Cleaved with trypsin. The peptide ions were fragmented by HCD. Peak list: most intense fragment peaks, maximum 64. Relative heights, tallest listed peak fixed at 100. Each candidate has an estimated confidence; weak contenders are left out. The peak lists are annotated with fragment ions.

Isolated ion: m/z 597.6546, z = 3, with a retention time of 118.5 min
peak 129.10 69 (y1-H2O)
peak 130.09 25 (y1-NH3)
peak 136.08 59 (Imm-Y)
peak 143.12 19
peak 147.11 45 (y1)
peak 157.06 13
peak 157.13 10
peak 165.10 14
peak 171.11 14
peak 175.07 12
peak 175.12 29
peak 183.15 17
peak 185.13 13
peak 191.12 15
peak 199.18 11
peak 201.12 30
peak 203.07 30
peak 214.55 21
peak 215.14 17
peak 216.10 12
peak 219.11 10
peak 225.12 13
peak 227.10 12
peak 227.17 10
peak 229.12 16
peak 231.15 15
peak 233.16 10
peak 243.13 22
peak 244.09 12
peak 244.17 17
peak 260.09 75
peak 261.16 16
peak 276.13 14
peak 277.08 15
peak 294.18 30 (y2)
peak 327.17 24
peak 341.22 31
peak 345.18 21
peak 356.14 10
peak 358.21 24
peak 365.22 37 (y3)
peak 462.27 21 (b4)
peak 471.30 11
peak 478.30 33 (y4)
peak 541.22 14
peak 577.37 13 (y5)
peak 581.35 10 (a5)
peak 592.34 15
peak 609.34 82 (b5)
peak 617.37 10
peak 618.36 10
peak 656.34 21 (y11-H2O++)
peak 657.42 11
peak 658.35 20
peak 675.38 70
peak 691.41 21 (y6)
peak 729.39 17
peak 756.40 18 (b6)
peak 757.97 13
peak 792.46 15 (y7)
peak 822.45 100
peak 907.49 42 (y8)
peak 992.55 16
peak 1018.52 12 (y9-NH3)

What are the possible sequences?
{"KYVAFFQDTNVLAFK": "firm"}

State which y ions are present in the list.
y1, y2, y3, y4, y5, y6, y7 and y8.